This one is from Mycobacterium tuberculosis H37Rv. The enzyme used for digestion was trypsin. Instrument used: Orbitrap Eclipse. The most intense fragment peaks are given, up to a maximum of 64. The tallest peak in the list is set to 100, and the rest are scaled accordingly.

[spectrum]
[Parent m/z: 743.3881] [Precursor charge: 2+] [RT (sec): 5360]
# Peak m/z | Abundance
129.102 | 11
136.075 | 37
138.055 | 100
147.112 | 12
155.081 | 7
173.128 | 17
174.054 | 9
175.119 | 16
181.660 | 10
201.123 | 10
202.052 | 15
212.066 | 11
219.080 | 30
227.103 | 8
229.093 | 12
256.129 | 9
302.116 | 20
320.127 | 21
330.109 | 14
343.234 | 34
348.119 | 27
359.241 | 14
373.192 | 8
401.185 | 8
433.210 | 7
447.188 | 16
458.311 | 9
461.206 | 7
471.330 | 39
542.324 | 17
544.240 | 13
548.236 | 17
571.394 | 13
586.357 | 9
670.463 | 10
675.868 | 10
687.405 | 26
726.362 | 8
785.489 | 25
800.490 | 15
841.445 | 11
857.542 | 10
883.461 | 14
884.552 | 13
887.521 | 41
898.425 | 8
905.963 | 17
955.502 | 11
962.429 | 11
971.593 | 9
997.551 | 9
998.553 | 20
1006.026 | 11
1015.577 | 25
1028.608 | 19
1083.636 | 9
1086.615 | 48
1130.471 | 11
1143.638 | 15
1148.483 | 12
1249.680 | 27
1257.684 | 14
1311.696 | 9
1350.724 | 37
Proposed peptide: NNNDGSVDVLVALR (0.99)
PTMs: none; Calculated mass: 1484.7583 Da; Intensity explained: 16%; Bond coverage: 11 of 13; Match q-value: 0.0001; Protein match: Probable conserved Mce associated membrane protein (Rv0175, O07419); Location: 162-175; Organism: Mycobacterium tuberculosis; Residues whose order the peaks leave open: A12-L13
Fragment assignments: [(785.489, "y7"), (1028.608, "y10"), (175.119, "y1"), (1143.638, "y11"), (1257.684, "y12"), (359.241, "y3"), (571.394, "y5"), (884.552, "y8"), (229.093, "b2"), (212.066, "b2-NH3"), (670.463, "y6"), (971.593, "y9"), (458.311, "y4")]